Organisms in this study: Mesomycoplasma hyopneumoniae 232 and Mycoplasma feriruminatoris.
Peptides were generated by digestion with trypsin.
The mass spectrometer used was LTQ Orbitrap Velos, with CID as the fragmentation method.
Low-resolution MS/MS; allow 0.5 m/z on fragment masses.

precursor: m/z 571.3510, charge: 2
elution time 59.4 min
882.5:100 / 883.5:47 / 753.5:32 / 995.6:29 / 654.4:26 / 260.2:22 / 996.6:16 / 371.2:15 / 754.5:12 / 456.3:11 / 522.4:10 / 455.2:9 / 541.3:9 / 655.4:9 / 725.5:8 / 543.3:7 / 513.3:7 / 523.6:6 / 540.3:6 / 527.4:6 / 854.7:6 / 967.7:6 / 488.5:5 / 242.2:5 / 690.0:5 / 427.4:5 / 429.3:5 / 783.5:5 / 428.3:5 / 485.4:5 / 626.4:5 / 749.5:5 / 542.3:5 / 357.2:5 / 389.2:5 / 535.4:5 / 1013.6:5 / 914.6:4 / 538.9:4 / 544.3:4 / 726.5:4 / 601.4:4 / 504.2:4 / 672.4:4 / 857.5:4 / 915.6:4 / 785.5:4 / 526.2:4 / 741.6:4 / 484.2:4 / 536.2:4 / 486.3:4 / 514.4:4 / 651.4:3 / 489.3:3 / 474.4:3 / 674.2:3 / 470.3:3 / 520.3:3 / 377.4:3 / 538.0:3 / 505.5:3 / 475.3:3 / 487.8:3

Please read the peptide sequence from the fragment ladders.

The precursor's neutral mass is 1140.687 Da, given m/z 571.3510 and charge 2+.

The y ions, taken from the C-terminus, build up from water plus a proton (19.018):
y2 260.2: +241.2 = possibly K/Q + L/I
y3 389.2: +129.0 = E
y5 601.4: +212.2 = possibly D + P, or L/I + V
y6 672.4: +71.0 = A
y7 785.5: +113.1 = L/I
y8 914.6: +129.1 = E
Mass difference, last y ion to MH+: 227.1 = possibly A + R, or K/Q + V, or L/I + N

In the b series, reading runs from the N-terminus and begins at a proton (1.007):
b? 357.2: +356.2 = a gap (residues unknown)
b? 541.3: +184.1 = possibly A + L/I, or P + S
b? 654.4: +113.1 = L/I
b? 753.5: +99.1 = V
b? 882.5: +129.0 = E
b? 995.6: +113.1 = L/I
From the final b ion to the whole peptide (MH+ minus water): 128.1 = K/Q

Result: <gap 227.1>ELALVEL(K/Q), incomplete where a mass is shown. L stands for leucine or isoleucine, which have the same mass.

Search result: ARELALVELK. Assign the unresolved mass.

227.1: AR, 227.138 by calculation
Total: 1140.687 Da calculated, 1140.687 Da from the precursor.

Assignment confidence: 99%
Peak annotations:
  260.2 y2
  389.2 y3
  601.4 y5
  672.4 y6
  785.5 y7
  914.6 y8
  357.2 b3
  541.3 b5
  654.4 b6
  753.5 b7
  882.5 b8
  995.6 b9
  242.2 y2-H2O
  371.2 y3-H2O
  513.3 a5
  626.4 a6
  725.5 a7
  754.5 b7 13C
  883.5 b8 13C
  996.6 b9 13C